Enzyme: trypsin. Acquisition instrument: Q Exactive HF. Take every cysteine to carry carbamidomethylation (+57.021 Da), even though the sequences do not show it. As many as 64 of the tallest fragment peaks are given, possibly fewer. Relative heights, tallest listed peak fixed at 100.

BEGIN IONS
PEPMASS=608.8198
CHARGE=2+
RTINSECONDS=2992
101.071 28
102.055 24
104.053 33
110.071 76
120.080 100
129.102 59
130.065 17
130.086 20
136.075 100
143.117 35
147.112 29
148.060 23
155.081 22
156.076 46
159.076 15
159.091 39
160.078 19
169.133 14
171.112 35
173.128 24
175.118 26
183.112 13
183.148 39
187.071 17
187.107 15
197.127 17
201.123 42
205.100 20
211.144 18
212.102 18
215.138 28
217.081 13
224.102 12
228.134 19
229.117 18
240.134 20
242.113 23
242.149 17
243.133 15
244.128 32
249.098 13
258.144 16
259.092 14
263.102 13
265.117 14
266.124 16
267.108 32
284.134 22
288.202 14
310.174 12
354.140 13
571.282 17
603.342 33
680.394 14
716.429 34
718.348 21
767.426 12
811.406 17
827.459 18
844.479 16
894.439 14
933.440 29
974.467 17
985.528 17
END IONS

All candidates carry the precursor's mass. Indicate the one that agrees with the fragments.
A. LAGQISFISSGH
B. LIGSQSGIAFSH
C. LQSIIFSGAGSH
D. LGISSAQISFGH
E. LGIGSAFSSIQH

E = LGIGSAFSSIQH.

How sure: 99%
Ions assigned: {"120.080": "imm. F", "110.071": "imm. H", "156.076": "y1", "171.112": "b2", "143.117": "a2", "267.108": "y2-17", "933.440": "y9", "101.071": "imm. Q", "284.134": "y2", "718.348": "y6", "240.134": "internal IGS-18", "228.134": "internal GIG", "571.282": "y5", "258.144": "internal IGS", "266.124": "y2-18"}